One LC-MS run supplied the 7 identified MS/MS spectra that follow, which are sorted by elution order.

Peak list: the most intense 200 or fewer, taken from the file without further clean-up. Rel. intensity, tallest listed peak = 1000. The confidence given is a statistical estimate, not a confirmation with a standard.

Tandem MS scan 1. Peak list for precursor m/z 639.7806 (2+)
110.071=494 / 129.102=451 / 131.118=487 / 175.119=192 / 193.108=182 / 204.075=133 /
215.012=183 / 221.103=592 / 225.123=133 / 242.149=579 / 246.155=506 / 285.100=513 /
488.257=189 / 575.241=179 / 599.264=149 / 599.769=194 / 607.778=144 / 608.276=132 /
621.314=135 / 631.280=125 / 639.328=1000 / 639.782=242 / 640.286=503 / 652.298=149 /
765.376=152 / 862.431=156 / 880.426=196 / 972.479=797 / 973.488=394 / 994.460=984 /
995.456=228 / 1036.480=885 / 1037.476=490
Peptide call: M(ox)HNDIYNEAR, probability 99%
Precursor error: +0.6 ppm | Order not shown by the fragments: M1-H2, Y6-E8
Fragment annotation: immonium H = 110.071, y1 = 175.119, b2-CH4SO = 221.103, y2 = 246.155, b2 = 285.100, parent-CH4SO^2 = 607.778, parent-CH4SO^2 isotope = 608.276, parent^2 = 639.782, y5 = 652.298, y6 = 765.376, y7 = 880.426, y8 = 994.460, y8 isotope = 995.456

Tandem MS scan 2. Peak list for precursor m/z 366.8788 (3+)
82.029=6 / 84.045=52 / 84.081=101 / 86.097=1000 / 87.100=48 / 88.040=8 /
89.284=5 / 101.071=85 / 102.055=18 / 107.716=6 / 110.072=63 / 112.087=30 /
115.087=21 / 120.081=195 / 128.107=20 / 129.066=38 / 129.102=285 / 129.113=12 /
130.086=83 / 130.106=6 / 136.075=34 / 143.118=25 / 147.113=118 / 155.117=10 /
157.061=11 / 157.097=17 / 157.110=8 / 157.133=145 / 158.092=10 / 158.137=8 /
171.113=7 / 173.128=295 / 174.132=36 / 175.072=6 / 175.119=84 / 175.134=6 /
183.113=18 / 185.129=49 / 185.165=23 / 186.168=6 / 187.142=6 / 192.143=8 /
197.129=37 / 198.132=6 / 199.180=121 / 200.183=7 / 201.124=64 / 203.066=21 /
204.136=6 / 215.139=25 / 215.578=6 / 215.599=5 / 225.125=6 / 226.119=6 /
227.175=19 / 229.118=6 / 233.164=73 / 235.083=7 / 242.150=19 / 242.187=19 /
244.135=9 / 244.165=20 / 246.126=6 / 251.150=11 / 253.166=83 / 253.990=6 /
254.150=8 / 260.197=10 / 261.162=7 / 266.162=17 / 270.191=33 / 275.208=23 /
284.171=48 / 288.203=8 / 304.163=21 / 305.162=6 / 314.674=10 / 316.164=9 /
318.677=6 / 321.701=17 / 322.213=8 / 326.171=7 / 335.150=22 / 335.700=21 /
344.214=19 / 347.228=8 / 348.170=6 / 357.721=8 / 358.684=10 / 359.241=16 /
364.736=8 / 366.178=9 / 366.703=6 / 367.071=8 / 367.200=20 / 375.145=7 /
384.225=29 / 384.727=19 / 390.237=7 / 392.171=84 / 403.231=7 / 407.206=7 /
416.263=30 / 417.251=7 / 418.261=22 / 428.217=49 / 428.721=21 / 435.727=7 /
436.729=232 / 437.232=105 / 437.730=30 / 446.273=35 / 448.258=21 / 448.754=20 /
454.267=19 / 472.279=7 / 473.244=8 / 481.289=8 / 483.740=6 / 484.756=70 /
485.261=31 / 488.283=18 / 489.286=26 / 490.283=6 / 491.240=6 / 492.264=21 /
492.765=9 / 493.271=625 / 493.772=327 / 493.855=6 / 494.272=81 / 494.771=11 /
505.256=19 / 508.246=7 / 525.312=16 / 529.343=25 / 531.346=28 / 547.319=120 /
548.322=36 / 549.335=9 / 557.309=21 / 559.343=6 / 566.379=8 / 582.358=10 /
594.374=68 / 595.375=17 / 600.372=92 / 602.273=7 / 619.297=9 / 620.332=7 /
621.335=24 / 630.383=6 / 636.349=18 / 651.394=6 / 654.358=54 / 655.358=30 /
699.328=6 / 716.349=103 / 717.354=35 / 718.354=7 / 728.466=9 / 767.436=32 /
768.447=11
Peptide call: IIRPNLGC(cam)R, probability 99%
Precursor error: +1.6 ppm | Order not shown by the fragments: none
Fragment annotation: immonium L/I = 86.097, immonium L/I isotope = 87.100, immonium R-NH3 = 112.087, immonium R = 129.113, int(LG-CO) = 143.118, y1-H2O = 157.110, y1-NH3 = 158.092, int(LG) = 171.113, y1 = 175.119, b3^2 = 192.143, a2 = 199.180, a2 isotope = 200.183, b2 = 227.175, int(IR) = 270.191, y2 = 335.150, y3-NH3 = 375.145, y3 = 392.171, y7-NH3^2 = 428.217, y7-NH3^2 isotope = 428.721, y7^2 = 436.729, y7^2 isotope = 437.232, y7^2 2nd isotope = 437.730, int(IRPN) = 481.289, y8-NH3^2 = 484.756, y8-NH3^2 isotope = 485.261, y8^2 = 493.271, y8^2 isotope = 493.772, y8^2 2nd isotope = 494.272, y8^2 3rd isotope = 494.771, y4 = 505.256, a5 = 566.379, b5 = 594.374, b5 isotope = 595.375, y5-NH3 = 602.273, y5 = 619.297, y6-NH3 = 699.328, y6 = 716.349, y6 isotope = 717.354, y6 2nd isotope = 718.354

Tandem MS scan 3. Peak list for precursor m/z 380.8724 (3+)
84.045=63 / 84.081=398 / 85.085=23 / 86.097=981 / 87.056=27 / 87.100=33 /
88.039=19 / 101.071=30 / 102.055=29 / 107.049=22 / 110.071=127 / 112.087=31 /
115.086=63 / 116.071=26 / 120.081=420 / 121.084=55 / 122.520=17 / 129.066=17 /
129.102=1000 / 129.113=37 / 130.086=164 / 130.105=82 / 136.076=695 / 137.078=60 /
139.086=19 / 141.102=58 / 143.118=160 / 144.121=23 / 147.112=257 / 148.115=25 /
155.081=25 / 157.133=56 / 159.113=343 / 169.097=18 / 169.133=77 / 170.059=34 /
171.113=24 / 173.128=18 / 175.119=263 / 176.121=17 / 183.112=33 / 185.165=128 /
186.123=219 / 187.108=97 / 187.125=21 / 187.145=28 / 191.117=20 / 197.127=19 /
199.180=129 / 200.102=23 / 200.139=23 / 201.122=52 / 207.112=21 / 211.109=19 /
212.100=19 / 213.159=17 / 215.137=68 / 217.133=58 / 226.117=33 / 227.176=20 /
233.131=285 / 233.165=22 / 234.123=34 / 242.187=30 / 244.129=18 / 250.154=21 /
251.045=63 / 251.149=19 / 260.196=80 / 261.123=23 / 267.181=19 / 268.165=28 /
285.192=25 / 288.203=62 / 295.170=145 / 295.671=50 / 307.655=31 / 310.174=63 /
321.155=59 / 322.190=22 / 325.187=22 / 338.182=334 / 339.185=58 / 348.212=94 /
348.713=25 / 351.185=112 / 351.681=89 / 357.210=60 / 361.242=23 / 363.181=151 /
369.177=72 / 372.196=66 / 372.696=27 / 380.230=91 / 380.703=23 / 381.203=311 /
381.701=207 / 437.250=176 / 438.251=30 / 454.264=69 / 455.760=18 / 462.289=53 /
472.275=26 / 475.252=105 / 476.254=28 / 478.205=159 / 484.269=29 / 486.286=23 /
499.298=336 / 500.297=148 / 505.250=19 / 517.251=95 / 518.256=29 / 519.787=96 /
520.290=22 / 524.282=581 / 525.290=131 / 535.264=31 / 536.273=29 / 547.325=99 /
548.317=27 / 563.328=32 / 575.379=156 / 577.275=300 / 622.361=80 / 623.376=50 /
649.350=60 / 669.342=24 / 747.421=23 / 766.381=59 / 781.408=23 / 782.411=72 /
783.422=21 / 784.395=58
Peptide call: LKDPYSVYR, probability 99%
Precursor error: -1.9 ppm | Order not shown by the fragments: L1-K2
Fragment annotation: immonium K-NH3 = 84.081, immonium K-NH3 isotope = 85.085, immonium L/I = 86.097, immonium L/I isotope = 87.100, immonium D = 88.039, immonium R-NH3 = 112.087, immonium R = 129.113, immonium Y = 136.076, immonium Y isotope = 137.078, y1 = 175.119, y1 isotope = 176.121, b2 = 242.187, y2-NH3 = 321.155, y2 = 338.182, y2 isotope = 339.185, b3 = 357.210, y3 = 437.250, y3 isotope = 438.251, b4 = 454.264, y4 = 524.282, y4 isotope = 525.290, y6-H2O = 766.381, y6 = 784.395
Probably mixed in: GKVDGMR [z=2] - b2 = 186.123, b3 = 285.192, y3 = 363.181, y4 = 478.205, y5 = 577.275

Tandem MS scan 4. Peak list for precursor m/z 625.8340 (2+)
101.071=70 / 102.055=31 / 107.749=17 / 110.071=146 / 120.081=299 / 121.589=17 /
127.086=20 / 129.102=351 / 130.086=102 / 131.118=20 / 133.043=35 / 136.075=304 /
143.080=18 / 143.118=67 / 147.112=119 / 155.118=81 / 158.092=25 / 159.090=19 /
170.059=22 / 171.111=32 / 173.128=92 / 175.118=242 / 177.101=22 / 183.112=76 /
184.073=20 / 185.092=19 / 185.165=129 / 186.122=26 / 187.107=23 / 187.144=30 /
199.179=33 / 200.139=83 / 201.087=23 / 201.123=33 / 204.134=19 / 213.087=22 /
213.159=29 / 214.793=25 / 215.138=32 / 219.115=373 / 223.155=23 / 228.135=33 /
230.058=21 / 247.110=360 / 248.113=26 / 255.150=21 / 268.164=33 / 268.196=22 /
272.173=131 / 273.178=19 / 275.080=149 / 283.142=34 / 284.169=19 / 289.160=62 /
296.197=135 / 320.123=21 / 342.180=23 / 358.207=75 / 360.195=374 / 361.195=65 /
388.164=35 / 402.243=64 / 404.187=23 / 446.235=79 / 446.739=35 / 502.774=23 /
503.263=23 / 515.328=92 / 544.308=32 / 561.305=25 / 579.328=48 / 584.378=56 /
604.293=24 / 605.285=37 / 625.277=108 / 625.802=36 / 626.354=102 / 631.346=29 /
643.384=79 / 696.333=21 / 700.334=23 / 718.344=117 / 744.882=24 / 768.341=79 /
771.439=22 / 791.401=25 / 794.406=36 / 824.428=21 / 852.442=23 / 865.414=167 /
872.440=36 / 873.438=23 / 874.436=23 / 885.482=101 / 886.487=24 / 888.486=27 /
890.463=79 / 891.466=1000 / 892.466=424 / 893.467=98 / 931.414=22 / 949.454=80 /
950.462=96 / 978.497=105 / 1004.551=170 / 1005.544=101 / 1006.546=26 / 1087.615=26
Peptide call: M(ox)VLPYNTQIR, probability 98%
Precursor error: +3.6 ppm | Order not shown by the fragments: M1-V2, N6-I9
Fragment annotation: immonium Q = 101.071, immonium Y = 136.075, y1-NH3 = 158.092, y1 = 175.118, b2-CH4SO = 183.112, a2 = 219.115, b2 = 247.110, b2 isotope = 248.113, b3-CH4SO = 296.197, b3-H2O = 342.180, b3 = 360.195, b3 isotope = 361.195, y7^2 = 446.235, y7^2 isotope = 446.739, y8^2 = 502.774, y5 = 631.346, y6 = 794.406, y7 = 891.466, y7 isotope = 892.466, y7 2nd isotope = 893.467, y8 = 1004.551
Probably mixed in: LVQHTPDVVNQQLLNR [z=3] - b2 = 213.159, y2 = 289.160, y3 = 402.243, y4 = 515.328, y5 = 643.384, y6 = 771.439, b7 = 791.401, y7 = 885.482, b8 = 890.463

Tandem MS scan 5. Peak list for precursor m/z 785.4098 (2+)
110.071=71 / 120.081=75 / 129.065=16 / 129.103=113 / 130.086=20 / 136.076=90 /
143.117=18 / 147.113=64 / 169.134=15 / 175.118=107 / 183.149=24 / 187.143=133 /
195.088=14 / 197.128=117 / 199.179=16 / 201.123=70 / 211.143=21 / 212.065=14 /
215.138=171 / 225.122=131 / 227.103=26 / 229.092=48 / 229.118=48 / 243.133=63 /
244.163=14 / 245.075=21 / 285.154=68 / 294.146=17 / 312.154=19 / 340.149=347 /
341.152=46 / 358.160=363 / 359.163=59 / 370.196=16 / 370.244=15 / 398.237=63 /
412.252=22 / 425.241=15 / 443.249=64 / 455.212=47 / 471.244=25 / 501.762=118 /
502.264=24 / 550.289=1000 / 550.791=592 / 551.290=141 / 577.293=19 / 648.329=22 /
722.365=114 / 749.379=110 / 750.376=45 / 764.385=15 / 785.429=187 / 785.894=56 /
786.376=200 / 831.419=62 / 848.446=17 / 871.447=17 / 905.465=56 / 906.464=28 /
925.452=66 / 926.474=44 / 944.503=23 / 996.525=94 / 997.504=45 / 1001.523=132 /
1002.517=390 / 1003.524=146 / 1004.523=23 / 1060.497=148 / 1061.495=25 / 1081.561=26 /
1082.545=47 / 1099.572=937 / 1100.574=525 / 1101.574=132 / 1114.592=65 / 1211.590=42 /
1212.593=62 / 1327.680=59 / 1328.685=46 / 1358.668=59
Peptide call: EIDLPPGVTASTVDR, probability 99%
Precursor error: +0.3 ppm | Order not shown by the fragments: E1-I2, S11-D14
Fragment annotation: y1 = 175.118, int(LP-CO) = 183.149, int(VT) = 201.123, int(LP) = 211.143, a2 = 215.138, b2-H2O = 225.122, int(ID) = 229.118, b2 = 243.133, b3-H2O = 340.149, b3-H2O isotope = 341.152, b3 = 358.160, b3 isotope = 359.163, a4 = 443.249, b4 = 471.244, y10^2 = 501.762, y10^2 isotope = 502.264, y11^2 = 550.289, y11^2 isotope = 550.791, y11^2 2nd isotope = 551.290, y5 = 577.293, y6 = 648.329, b7 = 722.365, y7 = 749.379, y7 isotope = 750.376, y8-NH3 = 831.419, y8 = 848.446, y9 = 905.465, y9 isotope = 906.464, y10 = 1002.517, y10 isotope = 1003.524, y10 2nd isotope = 1004.523, y11-H2O = 1081.561, y11-NH3 = 1082.545, y11 = 1099.572, y11 isotope = 1100.574, y11 2nd isotope = 1101.574, y13 = 1327.680, y13 isotope = 1328.685

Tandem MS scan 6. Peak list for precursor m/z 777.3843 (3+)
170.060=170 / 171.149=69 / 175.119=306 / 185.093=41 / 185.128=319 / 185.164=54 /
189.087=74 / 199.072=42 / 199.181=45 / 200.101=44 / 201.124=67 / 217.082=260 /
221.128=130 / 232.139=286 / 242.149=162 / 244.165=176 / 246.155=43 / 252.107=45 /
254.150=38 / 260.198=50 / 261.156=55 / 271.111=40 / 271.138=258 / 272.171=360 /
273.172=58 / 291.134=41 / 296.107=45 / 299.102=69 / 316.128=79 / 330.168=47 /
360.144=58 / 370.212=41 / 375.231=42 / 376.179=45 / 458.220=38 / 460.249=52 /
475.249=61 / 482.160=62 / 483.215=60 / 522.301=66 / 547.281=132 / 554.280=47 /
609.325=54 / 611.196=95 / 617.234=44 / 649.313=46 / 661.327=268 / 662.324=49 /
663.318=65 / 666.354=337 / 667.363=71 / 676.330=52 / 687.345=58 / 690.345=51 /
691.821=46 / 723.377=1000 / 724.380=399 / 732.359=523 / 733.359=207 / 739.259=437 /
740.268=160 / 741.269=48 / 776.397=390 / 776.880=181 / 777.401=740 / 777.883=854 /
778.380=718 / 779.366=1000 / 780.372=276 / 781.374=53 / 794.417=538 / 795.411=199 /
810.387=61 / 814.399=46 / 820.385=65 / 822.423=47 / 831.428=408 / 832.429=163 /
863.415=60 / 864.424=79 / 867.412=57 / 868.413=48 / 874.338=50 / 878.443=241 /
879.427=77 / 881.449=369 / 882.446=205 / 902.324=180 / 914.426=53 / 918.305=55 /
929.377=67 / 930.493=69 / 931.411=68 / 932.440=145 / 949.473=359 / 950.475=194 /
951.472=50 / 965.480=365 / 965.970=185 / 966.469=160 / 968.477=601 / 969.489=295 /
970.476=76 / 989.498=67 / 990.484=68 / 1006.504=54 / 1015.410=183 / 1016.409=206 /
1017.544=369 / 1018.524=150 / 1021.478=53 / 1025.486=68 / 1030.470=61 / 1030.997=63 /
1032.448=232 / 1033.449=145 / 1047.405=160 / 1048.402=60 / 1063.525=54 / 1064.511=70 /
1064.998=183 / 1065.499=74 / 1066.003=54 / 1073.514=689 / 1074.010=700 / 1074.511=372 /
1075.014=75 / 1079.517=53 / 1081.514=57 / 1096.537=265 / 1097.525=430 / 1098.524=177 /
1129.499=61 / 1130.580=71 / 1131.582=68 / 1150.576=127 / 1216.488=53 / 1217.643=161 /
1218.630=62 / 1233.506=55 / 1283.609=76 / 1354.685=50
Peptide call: AISEGQQDFHSISVVANSIDGR, probability 99%
Precursor error: +0.5 ppm | Order not shown by the fragments: A1-I2, S3-E4, Q6-F9, S11-I12, I19-D20
Fragment annotation: y1 = 175.119, b2 = 185.128, y2 = 232.139, a3 = 244.165, b3-H2O = 254.150, int(ISE) = 330.168, b5 = 458.220, y4 = 460.249, y5 = 547.281, y12^2 = 609.325, y6 = 661.327, y6 isotope = 662.324, b13-H2O^2 = 691.821, y7 = 732.359, y7 isotope = 733.359, y8-NH3 = 814.399, y8 = 831.428, y8 isotope = 832.429, y16-NH3^2 = 864.424, y9 = 930.493, y18^2 = 965.480, y10 = 1017.544, y19-NH3^2 = 1021.478, y20-H2O^2 = 1064.511, y20-NH3^2 = 1064.998, y20-NH3^2 isotope = 1065.499, y20-NH3^2 2nd isotope = 1066.003, y20^2 = 1073.514, y20^2 isotope = 1074.010, y20^2 2nd isotope = 1074.511, y20^2 3rd isotope = 1075.014, y12 = 1217.643, y13 = 1354.685

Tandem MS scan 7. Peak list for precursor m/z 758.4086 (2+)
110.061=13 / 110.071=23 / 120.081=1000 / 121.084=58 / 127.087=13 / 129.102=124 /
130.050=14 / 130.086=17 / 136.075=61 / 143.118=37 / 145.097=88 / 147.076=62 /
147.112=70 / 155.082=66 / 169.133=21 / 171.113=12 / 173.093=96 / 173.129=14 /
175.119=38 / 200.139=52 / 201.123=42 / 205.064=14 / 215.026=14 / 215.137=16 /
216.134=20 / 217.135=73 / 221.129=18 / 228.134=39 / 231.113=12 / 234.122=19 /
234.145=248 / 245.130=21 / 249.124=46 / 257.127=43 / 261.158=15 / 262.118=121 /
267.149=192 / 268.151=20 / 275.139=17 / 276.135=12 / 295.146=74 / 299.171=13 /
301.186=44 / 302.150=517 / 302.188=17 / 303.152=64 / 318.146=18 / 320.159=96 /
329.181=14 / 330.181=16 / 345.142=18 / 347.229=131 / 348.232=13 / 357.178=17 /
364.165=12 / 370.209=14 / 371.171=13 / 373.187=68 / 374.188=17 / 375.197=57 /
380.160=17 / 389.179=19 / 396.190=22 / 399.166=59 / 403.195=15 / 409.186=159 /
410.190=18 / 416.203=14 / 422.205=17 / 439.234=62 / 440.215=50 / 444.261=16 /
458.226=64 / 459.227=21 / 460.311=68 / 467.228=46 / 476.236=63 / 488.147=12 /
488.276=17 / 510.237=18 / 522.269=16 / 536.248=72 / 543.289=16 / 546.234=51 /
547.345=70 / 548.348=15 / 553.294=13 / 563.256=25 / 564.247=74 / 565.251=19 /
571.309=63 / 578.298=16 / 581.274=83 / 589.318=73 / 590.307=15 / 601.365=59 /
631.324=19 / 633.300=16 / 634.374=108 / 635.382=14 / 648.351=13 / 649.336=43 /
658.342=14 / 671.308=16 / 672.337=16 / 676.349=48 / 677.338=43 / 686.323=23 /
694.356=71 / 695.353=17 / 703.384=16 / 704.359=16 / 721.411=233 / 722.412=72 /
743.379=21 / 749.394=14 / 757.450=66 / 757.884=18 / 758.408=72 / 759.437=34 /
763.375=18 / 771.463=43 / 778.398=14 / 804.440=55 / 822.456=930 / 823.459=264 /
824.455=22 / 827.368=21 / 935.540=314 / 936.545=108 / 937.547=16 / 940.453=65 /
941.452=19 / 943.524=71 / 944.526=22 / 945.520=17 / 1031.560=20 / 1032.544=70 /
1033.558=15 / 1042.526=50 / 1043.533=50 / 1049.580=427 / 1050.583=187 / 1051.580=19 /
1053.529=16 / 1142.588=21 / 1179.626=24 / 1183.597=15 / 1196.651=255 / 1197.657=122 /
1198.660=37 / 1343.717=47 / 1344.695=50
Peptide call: ATFFNITSSSLISK, probability 99%
Precursor error: +3.0 ppm | Order not shown by the fragments: A1-T2
Fragment annotation: immonium F = 120.081, immonium F isotope = 121.084, y1-H2O = 129.102, y1-NH3 = 130.086, a2 = 145.097, y1 = 147.112, b2-H2O = 155.082, b2 = 173.093, int(SL-CO) = 173.129, int(NI-CO) = 200.139, int(SL) = 201.123, int(IT) = 215.137, y2-H2O = 216.134, int(TF-CO) = 221.129, int(NI) = 228.134, int(TF-H2O) = 231.113, int(FN-CO) = 234.122, y2 = 234.145, int(TF) = 249.124, int(FN) = 262.118, int(FF-CO) = 267.149, int(FF-CO) isotope = 268.151, int(FF) = 295.146, b3-H2O = 302.150, b3-H2O isotope = 303.152, b3 = 320.159, int(NIT) = 329.181, y3 = 347.229, y3 isotope = 348.232, int(TFF) = 396.190, int(FFN) = 409.186, int(FFN) isotope = 410.190, a4 = 439.234, y4 = 460.311, b4 = 467.228, int(TFFN) = 510.237, int(FFNI) = 522.269, y5 = 547.345, y5 isotope = 548.348, b5-H2O = 563.256, b5-NH3 = 564.247, b5-NH3 isotope = 565.251, b5 = 581.274, y6 = 634.374, y6 isotope = 635.382, b6-H2O = 676.349, b6 = 694.356, b6 isotope = 695.353, y7 = 721.411, y7 isotope = 722.412, parent-H2O^2 = 749.394, parent^2 = 758.408, y8-H2O = 804.440, y8 = 822.456, y8 isotope = 823.459, y8 2nd isotope = 824.455, y9 = 935.540, y9 isotope = 936.545, y9 2nd isotope = 937.547, y10-H2O = 1031.560, y10-NH3 = 1032.544, y10 = 1049.580, y10 isotope = 1050.583, y10 2nd isotope = 1051.580, y11-NH3 = 1179.626, y11 = 1196.651, y11 isotope = 1197.657, y11 2nd isotope = 1198.660, y12 = 1343.717

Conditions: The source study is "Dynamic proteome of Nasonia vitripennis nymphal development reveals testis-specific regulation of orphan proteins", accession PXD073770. Material from Nasonia vitripennis was analysed. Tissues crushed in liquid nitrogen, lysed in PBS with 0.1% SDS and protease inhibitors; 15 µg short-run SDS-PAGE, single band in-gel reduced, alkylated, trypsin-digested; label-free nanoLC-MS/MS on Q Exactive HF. Digest: trypsin. The instrument was Q Exactive HF.